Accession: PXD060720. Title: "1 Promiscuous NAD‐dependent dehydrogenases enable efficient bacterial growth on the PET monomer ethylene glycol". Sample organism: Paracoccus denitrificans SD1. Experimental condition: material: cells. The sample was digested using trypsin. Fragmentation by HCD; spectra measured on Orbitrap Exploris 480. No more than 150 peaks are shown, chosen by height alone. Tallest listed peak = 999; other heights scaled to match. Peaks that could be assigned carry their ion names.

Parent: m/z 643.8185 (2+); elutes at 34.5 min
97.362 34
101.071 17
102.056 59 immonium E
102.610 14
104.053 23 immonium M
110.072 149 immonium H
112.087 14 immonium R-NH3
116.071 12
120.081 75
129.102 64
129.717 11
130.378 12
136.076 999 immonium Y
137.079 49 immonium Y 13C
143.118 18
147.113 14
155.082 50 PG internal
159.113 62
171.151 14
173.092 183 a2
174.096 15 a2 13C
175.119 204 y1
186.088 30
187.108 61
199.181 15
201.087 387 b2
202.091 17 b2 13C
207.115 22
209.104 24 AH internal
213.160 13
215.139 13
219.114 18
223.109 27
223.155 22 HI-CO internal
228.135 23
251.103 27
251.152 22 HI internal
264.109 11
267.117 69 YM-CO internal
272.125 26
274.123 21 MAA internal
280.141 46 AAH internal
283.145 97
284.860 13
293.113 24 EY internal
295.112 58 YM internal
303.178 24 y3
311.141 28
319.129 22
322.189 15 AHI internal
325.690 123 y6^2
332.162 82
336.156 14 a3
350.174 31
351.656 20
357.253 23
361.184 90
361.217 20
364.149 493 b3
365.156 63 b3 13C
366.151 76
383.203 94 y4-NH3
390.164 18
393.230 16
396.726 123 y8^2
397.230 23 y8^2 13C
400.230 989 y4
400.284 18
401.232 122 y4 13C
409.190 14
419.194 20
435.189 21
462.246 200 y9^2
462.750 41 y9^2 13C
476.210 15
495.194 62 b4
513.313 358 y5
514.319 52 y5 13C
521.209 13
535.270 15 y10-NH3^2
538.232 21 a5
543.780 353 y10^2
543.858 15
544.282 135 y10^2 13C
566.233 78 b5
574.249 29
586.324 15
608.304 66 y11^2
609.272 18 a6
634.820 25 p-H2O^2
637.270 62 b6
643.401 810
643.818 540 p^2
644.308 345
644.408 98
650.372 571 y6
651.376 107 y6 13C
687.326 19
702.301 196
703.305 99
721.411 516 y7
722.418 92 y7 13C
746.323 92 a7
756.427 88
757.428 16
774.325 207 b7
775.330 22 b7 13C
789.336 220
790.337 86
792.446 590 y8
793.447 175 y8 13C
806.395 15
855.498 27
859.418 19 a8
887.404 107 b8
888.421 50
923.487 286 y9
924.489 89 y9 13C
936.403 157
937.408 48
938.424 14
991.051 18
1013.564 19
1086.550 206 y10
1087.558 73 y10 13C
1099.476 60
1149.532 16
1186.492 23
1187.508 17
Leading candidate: AEYMAAHIPGAR
Confidence in the match: very high, 99%
Calculated monoisotopic mass: 1285.6237 Da | Error: -1.0 ppm | Explained intensity: 72% | Bonds covered: 10 of 11 | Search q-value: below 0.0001 | Species: Paracoccus denitrificans | Precursor neutral mass: 1285.622 Da